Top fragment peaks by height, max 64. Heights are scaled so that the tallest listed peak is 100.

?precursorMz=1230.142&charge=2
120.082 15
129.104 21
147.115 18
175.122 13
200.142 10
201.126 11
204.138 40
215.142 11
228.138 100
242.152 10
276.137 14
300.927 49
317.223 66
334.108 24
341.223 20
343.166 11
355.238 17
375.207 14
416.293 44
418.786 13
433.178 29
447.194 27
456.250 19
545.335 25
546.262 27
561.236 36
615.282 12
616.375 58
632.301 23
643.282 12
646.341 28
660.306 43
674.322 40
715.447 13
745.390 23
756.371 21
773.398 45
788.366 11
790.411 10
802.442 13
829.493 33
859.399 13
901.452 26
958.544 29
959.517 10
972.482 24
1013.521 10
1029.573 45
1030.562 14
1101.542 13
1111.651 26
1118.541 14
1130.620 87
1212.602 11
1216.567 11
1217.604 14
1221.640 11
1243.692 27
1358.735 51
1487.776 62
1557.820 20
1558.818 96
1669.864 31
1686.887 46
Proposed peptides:
- INIDW[+31.9898]VQAEDITAENVAEVLGK (prob. 90%)
PTMs: dioxidation on W5 | Share of listed intensity explained: 74% | Bond coverage: 20 of 21 | Protein match: CTP synthase (pyrG, A0A1D2JY35) | Location: 324-345 | Neutral mass: 2458.269 Da | Residues whose order the peaks leave open: I1-N2
Peak labels:
mz,ion
129.104,y1-H2O
147.115,y1
200.142,a2
204.138,y2
215.142,int(IT)
228.138,b2
317.223,y3
334.108,int(DW[+31.9898])
341.223,b3
343.166,int(NID)
416.293,y4
433.178,int(DW[+31.9898]V)
447.194,int(IDW[+31.9898])
456.250,b4
545.335,y5
546.262,int(IDW[+31.9898]V)
561.236,int(NIDW[+31.9898])
616.375,y6
674.322,b5
715.447,y7
756.371,b6-NH3
773.398,b6
829.493,y8
901.452,b7
958.544,y9
972.482,b8
1029.573,y10
1101.542,b9
1130.620,y11
1216.567,b10
1221.640,precursor-NH3²⁺
1243.692,y12
1358.735,y13
1487.776,y14
1558.818,y15
1669.864,y16-NH3
1686.887,y16

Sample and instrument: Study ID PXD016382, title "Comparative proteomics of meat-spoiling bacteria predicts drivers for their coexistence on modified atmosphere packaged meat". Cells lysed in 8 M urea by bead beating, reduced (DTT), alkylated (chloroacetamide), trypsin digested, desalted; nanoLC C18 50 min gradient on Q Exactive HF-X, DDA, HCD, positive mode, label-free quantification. Recorded for this sample: material: bacterial cells; medium: meat simulation medium; time: exponential growth phase. The sample was digested using trypsin. Which instrument and fragmentation? Q Exactive HF-X and HCD.